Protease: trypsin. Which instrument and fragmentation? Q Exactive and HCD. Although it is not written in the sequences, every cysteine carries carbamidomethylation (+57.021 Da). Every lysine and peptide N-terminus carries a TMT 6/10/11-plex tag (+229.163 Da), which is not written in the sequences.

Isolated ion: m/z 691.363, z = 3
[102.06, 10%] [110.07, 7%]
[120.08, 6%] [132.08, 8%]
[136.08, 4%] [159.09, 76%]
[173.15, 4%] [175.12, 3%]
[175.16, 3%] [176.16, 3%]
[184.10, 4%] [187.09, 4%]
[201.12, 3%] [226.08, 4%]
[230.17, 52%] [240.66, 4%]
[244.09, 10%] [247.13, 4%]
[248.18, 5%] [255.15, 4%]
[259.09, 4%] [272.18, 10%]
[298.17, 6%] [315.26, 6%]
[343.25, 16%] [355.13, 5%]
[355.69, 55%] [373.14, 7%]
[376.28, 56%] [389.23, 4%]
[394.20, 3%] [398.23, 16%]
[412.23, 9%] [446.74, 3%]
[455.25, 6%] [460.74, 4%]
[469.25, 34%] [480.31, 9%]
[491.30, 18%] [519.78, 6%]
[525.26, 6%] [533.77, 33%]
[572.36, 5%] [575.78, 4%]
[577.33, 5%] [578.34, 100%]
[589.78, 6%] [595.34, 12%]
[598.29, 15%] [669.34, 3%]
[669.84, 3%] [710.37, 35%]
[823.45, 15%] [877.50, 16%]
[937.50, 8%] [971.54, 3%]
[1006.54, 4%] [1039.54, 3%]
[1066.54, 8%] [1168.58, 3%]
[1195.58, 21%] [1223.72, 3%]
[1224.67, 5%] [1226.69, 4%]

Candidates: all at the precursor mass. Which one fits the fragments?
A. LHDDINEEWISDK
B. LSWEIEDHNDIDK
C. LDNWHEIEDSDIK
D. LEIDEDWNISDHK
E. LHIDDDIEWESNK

A fits best.

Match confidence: 0.99
Peak identities: 376.28 [y_1]; 491.30 [y_2]; 578.34 [y_3]; 877.50 [y_5]; 1006.54 [y_6]; 343.25 [b_1]; 480.31 [b_2]; 240.66 [b_2^2]; 595.34 [b_3]; 298.17 [b_3^2]; 710.37 [b_4]; 355.69 [b_4^2]; 823.45 [b_5]; 412.23 [b_5^2]; 937.50 [b_6]; 469.25 [b_6^2]; 1066.54 [b_7]; 533.77 [b_7^2]; 1195.58 [b_8]; 598.29 [b_8^2]; 577.33 [b_3-H2O]; 460.74 [b_6-NH3^2]; 525.26 [b_7-NH3^2]; 589.78 [b_8-NH3^2]; 315.26 [a_1]; 201.12 [internal-IS]; 226.08 [internal-NE-H2O]; 244.09 [internal-NE]; 259.09 [internal-EE]; 355.13 [internal-NEE-H2O]; 373.14 [internal-NEE]; 102.06 [immonium E]; 110.07 [immonium H]; 159.09 [immonium W]; 230.17 [intact tag]